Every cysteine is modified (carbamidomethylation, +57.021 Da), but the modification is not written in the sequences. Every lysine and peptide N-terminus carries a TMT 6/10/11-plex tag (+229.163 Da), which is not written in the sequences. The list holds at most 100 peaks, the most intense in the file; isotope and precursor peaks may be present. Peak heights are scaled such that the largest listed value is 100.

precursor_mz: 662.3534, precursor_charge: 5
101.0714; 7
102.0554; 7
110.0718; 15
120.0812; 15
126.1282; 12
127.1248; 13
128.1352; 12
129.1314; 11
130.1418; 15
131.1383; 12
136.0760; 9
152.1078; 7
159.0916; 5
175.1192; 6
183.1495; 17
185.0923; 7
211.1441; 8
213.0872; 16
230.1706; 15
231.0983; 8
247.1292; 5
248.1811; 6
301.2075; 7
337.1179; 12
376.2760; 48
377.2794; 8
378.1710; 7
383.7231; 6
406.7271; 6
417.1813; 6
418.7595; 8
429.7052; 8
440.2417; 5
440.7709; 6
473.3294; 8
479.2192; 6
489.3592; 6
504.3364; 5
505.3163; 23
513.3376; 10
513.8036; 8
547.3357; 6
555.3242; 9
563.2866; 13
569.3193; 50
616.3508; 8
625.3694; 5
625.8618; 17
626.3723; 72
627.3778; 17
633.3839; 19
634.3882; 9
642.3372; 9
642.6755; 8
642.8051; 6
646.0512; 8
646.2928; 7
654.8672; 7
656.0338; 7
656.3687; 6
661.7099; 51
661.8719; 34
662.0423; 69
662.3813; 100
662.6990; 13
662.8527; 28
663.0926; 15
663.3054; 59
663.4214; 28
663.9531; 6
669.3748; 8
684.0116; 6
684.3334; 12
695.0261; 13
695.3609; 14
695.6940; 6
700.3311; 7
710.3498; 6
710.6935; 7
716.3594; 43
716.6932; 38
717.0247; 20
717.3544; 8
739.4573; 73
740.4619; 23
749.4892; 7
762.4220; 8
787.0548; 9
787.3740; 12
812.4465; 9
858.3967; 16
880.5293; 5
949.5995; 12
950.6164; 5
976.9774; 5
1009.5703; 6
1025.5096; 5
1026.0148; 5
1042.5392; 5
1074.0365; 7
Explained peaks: 376.2760 -> y1 +K; 505.3163 -> y2 +E; 633.3839 -> y3 +Q; 762.4220 -> y4 +E; 976.9774 -> y12++; 1025.5096 -> y13++ +P; 684.0116 -> y13+++; 1074.0365 -> y14++ +P; 716.3594 -> y14+++; 787.0548 -> y16+++ +PD; 301.2075 -> b1 +A; 626.3723 -> b4 +PLD; 739.4573 -> b5 +I; 949.5995 -> b7 +PI; 616.3508 -> y3-NH3; 101.0714 -> immonium Q; 102.0554 -> immonium E; 230.1706 -> whole tag; 126.1282 -> reporter; 127.1248 -> reporter; 128.1352 -> reporter; 129.1314 -> reporter; 130.1418 -> reporter; 131.1383 -> reporter; 377.2794 -> y1 M+1; 627.3778 -> b4 M+1; 634.3882 -> y3 M+1; 716.6932 -> y14+++ M+1; 717.0247 -> y14+++ M+2; 717.3544 -> y14+++ M+3; 740.4619 -> b5 M+1; 1026.0148 -> y13++ M+1
Sequences that fit: {"APLDIPIPDPPPKDDEM[+15.9949]ETEQEK": 0.99}
Chemical formula: C137[13C]12H238N29[15N]3O49S
Monoisotopic mass: 3306.7150 Da
Error: +4.7 ppm
Share of listed intensity explained: 38%
Cleavages seen: 11 of 22
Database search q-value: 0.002
Order not fixed by the main ion series: P2-D4, P6-I7, P8-D9, P12-T19

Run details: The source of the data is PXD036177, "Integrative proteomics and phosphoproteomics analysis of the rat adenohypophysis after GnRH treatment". Sample from Rattus norvegicus. Conditions of this sample: material: adenohypophysis; multiplexed conditions: negative control and GnRH (gonadorelin) treated. Proteins were proteolysed with trypsin. Instrument: Q Exactive HF; fragmentation: HCD.